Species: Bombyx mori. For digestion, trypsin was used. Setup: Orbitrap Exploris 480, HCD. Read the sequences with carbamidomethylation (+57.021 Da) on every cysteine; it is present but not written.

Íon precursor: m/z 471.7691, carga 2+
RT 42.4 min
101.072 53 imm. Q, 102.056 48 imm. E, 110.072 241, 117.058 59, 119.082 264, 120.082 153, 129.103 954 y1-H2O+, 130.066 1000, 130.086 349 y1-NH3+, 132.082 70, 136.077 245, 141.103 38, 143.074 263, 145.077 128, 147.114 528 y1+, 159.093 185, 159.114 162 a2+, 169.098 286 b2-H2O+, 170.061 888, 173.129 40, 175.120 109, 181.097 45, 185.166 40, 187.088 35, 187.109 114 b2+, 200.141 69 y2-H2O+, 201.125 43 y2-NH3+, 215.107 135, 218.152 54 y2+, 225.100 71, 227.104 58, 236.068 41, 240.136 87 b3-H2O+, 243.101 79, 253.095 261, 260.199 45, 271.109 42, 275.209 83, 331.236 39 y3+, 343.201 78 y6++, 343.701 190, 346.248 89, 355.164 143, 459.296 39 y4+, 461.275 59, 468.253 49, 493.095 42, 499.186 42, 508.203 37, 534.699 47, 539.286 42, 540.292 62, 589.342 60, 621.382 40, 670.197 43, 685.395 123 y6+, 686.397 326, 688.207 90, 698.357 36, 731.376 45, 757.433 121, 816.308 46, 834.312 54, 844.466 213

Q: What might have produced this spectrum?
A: {"VSAPEQLAK": "99%"}

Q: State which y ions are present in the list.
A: y1, y2, y3, y4 and y6.

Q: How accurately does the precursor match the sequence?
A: By calculation the m/z is 471.7664, which means an error of +5.8 ppm.

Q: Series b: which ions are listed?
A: b2.

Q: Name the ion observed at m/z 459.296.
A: m/z 459.296 corresponds to y4+, i.e. the last 4 residues (QLAK), charge 1+.